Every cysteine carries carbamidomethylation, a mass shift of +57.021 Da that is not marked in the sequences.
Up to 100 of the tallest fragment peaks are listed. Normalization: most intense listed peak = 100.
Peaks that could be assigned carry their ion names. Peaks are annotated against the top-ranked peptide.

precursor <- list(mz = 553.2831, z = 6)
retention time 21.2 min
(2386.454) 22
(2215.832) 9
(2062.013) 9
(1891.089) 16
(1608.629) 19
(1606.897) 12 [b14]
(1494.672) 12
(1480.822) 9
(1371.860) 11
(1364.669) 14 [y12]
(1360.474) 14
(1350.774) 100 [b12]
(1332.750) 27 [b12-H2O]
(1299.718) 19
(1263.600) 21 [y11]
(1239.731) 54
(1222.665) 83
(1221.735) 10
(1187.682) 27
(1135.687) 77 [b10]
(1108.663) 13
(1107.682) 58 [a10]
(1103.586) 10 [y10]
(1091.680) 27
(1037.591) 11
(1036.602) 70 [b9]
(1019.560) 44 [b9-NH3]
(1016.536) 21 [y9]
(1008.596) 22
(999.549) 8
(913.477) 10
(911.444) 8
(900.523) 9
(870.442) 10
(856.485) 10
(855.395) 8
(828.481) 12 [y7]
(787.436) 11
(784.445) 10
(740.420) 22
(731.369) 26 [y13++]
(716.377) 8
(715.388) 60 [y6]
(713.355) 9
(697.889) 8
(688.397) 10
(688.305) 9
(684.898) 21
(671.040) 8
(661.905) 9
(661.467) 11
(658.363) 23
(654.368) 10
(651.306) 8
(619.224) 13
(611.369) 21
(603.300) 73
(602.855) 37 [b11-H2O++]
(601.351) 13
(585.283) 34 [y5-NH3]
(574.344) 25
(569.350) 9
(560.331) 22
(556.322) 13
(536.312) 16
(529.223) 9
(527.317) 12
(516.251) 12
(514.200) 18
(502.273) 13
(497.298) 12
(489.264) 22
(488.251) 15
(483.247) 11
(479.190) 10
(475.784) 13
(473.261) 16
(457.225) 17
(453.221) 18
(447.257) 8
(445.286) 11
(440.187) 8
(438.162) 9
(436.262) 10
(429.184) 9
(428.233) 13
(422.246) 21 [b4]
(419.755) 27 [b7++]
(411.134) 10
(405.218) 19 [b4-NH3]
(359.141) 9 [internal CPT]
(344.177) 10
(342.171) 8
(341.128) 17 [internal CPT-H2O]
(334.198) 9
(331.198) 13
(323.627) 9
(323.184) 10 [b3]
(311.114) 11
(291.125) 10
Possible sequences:
#1 KGHVLFRPTVSQQQSCPTCSTSLLNGHFK [0.99]
Formula: C143H228N44O43S2
Monoisotopic mass: 3313.6448 Da
Matched intensity: 38%
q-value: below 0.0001
Protein: Inter-alpha-trypsin inhibitor heavy chain H1 (ITIH1, P19827)
Residues: 229-257
Species: Homo sapiens
Order not shown by the fragments: K1-H3, L5-R7, P8-T9, S11-Q12, S15-C16, T21-S22, L24-K29

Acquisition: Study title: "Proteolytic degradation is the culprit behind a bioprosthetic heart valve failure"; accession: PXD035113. Biological source: Homo sapiens. Proteolytic enzyme: trypsin. Mass spectrometer used: maXis.